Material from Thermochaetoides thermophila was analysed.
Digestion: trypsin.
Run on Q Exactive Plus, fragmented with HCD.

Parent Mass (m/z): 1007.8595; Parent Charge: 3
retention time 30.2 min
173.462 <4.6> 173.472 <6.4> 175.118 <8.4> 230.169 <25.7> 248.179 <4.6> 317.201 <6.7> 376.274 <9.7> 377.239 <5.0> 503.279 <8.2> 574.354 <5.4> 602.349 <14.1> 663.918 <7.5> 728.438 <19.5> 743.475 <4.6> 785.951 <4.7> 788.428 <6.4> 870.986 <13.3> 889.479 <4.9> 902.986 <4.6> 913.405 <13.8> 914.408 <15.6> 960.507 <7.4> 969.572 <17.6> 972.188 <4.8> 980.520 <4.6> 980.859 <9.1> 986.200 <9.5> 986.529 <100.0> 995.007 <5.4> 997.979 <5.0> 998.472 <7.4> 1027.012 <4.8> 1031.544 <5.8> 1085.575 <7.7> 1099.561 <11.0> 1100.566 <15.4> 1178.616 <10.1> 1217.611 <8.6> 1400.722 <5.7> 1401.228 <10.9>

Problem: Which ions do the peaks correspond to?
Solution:
175.118	y1
230.169	cleaved tag
317.201	b1
503.279	b2
574.354	a3
602.349	b3
663.918	y10^2
728.438	y11^2
743.475	y7
785.951	y12^2
788.428	b4
870.986	y14-64^2
889.479	b5
902.986	y14^2
960.507	b6
969.572	y9
986.529	precursor-64^3
1027.012	b14^2
1031.544	b7
1217.611	b9

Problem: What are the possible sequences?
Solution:
1. (tmt)-SWVWTAAADM(ox)SDEK(tmt)PEAVTLAIR, 0.99

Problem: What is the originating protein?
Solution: Ran-specific GTPase-activating protein 1-like protein (CTHT_0026550, G0S6K6, Chaetomium thermophilum), residues 170 to 192.

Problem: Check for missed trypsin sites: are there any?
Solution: It has none.

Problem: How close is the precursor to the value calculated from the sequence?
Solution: By calculation the m/z is 1007.8634, which means an error of -3.8 ppm.